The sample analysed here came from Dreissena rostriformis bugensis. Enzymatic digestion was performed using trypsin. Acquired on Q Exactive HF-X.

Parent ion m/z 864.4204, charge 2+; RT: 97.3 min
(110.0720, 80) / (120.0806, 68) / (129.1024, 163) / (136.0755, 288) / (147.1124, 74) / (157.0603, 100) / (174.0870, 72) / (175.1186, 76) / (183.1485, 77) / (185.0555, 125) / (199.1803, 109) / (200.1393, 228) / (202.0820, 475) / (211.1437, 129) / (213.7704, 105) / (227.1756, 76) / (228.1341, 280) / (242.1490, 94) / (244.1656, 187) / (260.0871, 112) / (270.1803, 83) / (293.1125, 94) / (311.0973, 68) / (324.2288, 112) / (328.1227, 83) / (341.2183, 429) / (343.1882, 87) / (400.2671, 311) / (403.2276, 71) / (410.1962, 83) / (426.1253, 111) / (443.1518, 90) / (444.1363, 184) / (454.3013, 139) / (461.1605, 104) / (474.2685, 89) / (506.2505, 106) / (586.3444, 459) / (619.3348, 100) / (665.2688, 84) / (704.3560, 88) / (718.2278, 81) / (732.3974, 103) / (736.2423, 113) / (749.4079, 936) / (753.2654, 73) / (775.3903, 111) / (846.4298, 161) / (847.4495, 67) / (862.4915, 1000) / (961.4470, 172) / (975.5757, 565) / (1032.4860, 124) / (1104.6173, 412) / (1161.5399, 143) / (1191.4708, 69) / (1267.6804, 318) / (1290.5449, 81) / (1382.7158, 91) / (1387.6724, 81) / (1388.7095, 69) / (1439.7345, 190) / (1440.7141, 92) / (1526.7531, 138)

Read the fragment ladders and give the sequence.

Precursor m/z 864.4204 at 2+ works out to 1726.826 Da neutral mass.

y-ion series, C-terminus onward, starting at 19.018 (water plus a proton):
y1 147.1124: +128.0946 = K
y2 244.1656: +97.0532 = P
y3 400.2671: +156.1015 = R
y4 586.3444: +186.0773 = W
y5 749.4079: +163.0635 = Y
y6 862.4915: +113.0836 = L/I
y7 975.5757: +113.0842 = L/I
y8 1104.6173: +129.0416 = E
y9 1267.6804: +163.0631 = Y
y10 1382.7158: +115.0354 = D
y11 1439.7345: +57.0187 = G
y12 1526.7531: +87.0186 = S
Whole peptide (MH+) minus the last y ion: 201.08 = maybe N + S; order not shown

Series: b; read from: N-terminus; start: a proton (1.007):
b2 202.0820: +201.0747 = maybe N + S; order not shown
b? 461.1605: +259.0785 = a gap, left open
b? 753.2654: +292.1049 = maybe E + Y; order not shown

Putting the steps together: (201.0747 Da)SGDYELLYWRPK. This is not a full sequence. Mass does not tell L from I, so L stands for either.

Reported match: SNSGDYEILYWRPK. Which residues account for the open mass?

- SN: calculated 201.075, observed 201.0747
The whole peptide comes to 1726.831 Da, against 1726.826 measured.

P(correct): 99%
Interpreted peaks: y1-H2O 129.1024, Imm-Y 136.0755, y1 147.1124, a2 174.0870, b2-NH3 185.0555, internal-IL-CO 199.1803, b2 202.0820, internal-IL 227.1756, y2 244.1656, internal-SGD 260.0871, internal-YE 293.1125, b4-H2O 328.1227, internal-WR 343.1882, y3 400.2671, b5-H2O 443.1518, b5-NH3 444.1363, b5 461.1605, internal-YWR 506.2505, y4 586.3444, internal-LYWR 619.3348, b7-NH3 736.2423, y5 749.4079, b7 753.2654, y6 862.4915, y7 975.5757, y8 1104.6173, y9 1267.6804, y10 1382.7158, y11 1439.7345, y12 1526.7531
Probable co-eluting peptide: NLILIEANAATEAGAQK, 2+, precursor 863.97. Ions: b2 228.1341, b3 341.2183, y4 403.2276, b4 454.3013, y5 474.2685, y7 704.3560, y8 775.3903, y9 846.4298